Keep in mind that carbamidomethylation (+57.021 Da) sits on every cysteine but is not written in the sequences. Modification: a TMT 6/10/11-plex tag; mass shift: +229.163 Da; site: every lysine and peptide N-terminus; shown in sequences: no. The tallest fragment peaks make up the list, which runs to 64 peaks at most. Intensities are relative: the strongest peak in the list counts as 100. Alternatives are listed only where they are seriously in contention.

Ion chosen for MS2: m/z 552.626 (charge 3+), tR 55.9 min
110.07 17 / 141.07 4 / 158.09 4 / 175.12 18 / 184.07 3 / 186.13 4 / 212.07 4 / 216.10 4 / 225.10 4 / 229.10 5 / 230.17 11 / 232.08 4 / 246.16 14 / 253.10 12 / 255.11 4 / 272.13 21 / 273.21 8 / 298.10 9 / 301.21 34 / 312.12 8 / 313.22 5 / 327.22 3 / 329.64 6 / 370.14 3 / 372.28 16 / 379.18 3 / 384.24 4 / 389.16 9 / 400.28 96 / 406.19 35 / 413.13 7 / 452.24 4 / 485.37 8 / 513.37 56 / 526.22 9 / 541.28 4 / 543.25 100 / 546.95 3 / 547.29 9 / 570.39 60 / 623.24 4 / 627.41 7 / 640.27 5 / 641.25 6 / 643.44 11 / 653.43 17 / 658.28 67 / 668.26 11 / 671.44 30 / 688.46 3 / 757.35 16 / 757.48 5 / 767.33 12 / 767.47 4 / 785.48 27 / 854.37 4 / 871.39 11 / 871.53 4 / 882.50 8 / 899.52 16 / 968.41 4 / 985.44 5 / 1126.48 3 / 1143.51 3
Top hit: AVIGTNNVDHCAR
Match confidence: 99%
Other possibilities: n/a
Molecular formula: C65[13C]4H115N22[15N]O22S
Calculated monoisotopic mass: 1654.8412 Da
Share of listed intensity explained: 89%
Bond coverage: 12 of 12
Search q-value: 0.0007
Protein match: Formate dehydrogenase, alpha subunit (Dhaf_1398, B8FNS9)
Protein's organism: Desulfitobacterium hafniense
Ions assigned: 175.12 y1 +R | 246.16 y2 +A | 406.19 y3 +C | 543.25 y4 +H | 272.13 y4++ | 658.28 y5 +D | 329.64 y5++ | 757.35 y6 +V | 379.18 y6++ | 871.39 y7 +N | 985.44 y8 +N | 1143.51 y10 +GT | 301.21 b1 +A | 400.28 b2 +V | 513.37 b3 +I | 570.39 b4 +G | 671.44 b5 +T | 785.48 b6 +N | 899.52 b7 +N | 158.09 y1-NH3 | 389.16 y3-NH3 | 526.22 y4-NH3 | 640.27 y5-H2O | 641.25 y5-NH3 | 854.37 y7-NH3 | 968.41 y8-NH3 | 1126.48 y10-NH3 | 653.43 b5-H2O | 767.47 b6-H2O | 882.50 b7-NH3 | 273.21 a1 | 372.28 a2 | 485.37 a3 | 643.44 a5 | 757.48 a6 | 871.53 a7 | 546.95 parent-NH3+++ | 216.10 int TN | 225.10 int DH-CO | 229.10 int NN | 232.08 int CA | 253.10 int DH | 298.10 int HC | 413.13 int DHC | 110.07 imm(H) | 230.17 intact tag

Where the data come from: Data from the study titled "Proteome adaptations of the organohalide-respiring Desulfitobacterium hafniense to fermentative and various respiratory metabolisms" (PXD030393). This one is from Desulfitobacterium hafniense DCB-2. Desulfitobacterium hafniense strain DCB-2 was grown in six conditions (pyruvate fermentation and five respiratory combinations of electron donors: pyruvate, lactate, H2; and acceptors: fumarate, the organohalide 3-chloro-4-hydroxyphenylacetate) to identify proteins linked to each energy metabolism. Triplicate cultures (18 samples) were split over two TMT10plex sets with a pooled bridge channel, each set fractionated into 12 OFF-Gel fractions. Experimental condition: strain: DCB-2; material: cells; extract: OFF-Gel peptide fraction; fraction: 10. The proteins were cleaved with trypsin. Data were collected with HCD fragmentation on Orbitrap Fusion Lumos.